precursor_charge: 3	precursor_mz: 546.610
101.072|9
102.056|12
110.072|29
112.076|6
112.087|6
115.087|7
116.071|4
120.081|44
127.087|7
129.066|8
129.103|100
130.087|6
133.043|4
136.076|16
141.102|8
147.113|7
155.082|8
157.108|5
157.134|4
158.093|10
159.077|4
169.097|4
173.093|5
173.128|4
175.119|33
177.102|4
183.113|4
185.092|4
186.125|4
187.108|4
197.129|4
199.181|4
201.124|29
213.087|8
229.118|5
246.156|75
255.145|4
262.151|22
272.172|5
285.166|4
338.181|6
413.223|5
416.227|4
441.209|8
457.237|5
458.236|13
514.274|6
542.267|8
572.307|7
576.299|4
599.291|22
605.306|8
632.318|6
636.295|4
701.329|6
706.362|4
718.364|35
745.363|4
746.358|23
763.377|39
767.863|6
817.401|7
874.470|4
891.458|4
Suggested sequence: RQQEGFKGTFPDAR picked at isotope +1 (confidence 0.90)
PTMs: none
Calculated mass: 1635.8118 Da
Share of listed intensity explained: 53%
Backbone bonds with an ion: 11 of 13
From protein: Non-POU domain-containing octamer-binding protein (NONO, Q15233)
Location: 365-378
Organism: Homo sapiens
Observed mass: 1636.808 Da (M+1 peak)
Assigned peaks: 101.072 (imm Q) | 102.056 (imm E) | 112.087 (imm R-NH3) | 120.081 (imm F) | 157.108 (y1-H2O) | 158.093 (y1-NH3) | 159.077 (int. GT) | 175.119 (y1) | 185.092 (int. PD-CO) | 186.125 (int. KG) | 213.087 (int. PD) | 246.156 (y2) | 285.166 (b2) | 413.223 (b3) | 441.209 (y4-NH3) | 457.237 (b8-H2O 2+) | 458.236 (y4) | 514.274 (a4) | 542.267 (b4) | 599.291 (b5) | 605.306 (y5) | 706.362 (y6) | 718.364 (a6) | 745.363 (y7-H2O) | 746.358 (b6) | 763.377 (y7) | 874.470 (b7) | 891.458 (y8)

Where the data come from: Source organism: Homo sapiens. Sample conditions: material: peripheral blood mononuclear cells; treatment: inflammatory stimulation; extract: nuclear proteins; method: Q Exactive LC-MS/MS. Proteins were subjected to digestion with trypsin. Which fragmentation method? HCD.